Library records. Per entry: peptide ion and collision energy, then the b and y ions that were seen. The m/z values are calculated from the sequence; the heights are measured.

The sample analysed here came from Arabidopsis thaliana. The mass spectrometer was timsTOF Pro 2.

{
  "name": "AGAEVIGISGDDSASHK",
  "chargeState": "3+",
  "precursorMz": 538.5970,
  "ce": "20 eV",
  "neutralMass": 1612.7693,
  "MZ": [329.146, 428.214, 452.194, 508.736, 529.273, 537.247, 593.789, 598.320, 643.323, 644.300, 707.844, 711.404, 743.363, 771.873, 816.348, 903.380, 1073.486],
  "rel_int": [662, 890, 636, 753, 234, 844, 903, 396, 864, 578, 559, 604, 792, 1000, 377, 578, 630],
  "assignment": ["b4", "b5", "y9 2+", "y10 2+", "y5", "y11 2+", "y12 2+", "b7", "y13 2+", "y6", "y14 2+", "b8", "y15 2+", "y16 2+", "y8", "y9", "y11"]
}

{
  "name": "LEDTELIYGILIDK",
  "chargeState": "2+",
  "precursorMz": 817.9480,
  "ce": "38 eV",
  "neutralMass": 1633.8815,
  "MZ": [243.134, 358.161, 375.224, 459.209, 488.308, 588.251, 601.392, 658.413, 701.335, 814.419, 821.477, 934.561, 1034.504, 1047.645, 1147.588, 1176.688],
  "rel_int": [758, 1000, 601, 627, 836, 529, 333, 660, 503, 464, 863, 778, 373, 471, 719, 327],
  "assignment": ["b2", "b3", "y3", "b4", "y4", "b5", "y5", "y6", "b6", "b7", "y7", "y8", "b9", "y9", "b10", "y10"]
}

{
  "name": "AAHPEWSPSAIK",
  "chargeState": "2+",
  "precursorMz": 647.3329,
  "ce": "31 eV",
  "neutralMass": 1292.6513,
  "MZ": [280.140, 377.193, 506.236, 515.319, 602.351, 692.315, 779.347, 963.432, 1014.525, 1034.469, 1147.553],
  "rel_int": [957, 683, 161, 627, 541, 559, 975, 528, 683, 1000, 410],
  "assignment": ["b3", "b4", "b5", "y5", "y6", "b6", "b7", "b9", "y9", "b10", "b11"]
}